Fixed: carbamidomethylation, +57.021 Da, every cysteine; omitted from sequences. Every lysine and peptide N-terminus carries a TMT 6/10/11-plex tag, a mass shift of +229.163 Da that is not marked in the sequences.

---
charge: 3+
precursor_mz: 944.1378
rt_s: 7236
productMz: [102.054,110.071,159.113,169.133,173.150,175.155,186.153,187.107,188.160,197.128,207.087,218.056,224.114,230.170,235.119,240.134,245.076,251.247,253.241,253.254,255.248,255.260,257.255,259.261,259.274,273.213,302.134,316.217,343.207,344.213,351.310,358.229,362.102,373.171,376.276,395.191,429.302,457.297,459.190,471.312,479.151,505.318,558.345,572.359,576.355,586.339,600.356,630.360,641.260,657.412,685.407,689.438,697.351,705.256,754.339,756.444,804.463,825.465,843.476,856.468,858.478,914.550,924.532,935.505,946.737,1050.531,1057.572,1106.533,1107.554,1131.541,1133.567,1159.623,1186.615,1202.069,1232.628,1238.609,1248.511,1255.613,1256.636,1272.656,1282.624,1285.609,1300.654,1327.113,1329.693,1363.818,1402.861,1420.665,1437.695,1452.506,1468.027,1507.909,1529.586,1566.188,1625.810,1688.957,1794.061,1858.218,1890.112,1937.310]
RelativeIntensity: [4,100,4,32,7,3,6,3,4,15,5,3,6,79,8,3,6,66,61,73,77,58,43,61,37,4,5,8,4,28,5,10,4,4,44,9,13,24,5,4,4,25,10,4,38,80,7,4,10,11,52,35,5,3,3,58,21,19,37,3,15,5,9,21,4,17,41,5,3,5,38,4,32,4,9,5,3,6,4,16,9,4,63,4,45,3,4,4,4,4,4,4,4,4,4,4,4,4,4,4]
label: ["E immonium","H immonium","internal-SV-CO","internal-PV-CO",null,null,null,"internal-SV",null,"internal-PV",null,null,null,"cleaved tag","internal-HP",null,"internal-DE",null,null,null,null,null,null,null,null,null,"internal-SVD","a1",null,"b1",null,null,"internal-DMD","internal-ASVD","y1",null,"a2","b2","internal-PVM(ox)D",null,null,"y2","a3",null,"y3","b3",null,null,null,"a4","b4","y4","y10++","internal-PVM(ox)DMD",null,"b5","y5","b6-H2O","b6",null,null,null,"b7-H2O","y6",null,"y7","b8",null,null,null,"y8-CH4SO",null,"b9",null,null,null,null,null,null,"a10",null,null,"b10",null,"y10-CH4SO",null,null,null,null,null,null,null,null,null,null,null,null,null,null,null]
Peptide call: NLEVASVDENHPVM(ox)DMDLAEK
Conf.: firm
Elemental formula: C114[13C]8H198N28[15N]2O42S2 | Mass error: -0.5 ppm | Explained intensity: 59% | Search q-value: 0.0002 | Protein's organism: Mytilus galloprovincialis | Order not fixed by the main ion series: V7-D8, P12-M14

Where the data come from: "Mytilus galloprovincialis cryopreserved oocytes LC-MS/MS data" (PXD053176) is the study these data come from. The biological material was derived from Mytilus galloprovincialis. Conditions of this sample: material: oocytes; multiplexed conditions: seawater control, DMSO 1.5 M, ethylene glycol 1.5 M, each cryoprotectant with flash freezing or monitored slow freezing; fraction: 3. Protease for the digest: trypsin. The spectra were recorded on LTQ Orbitrap Elite.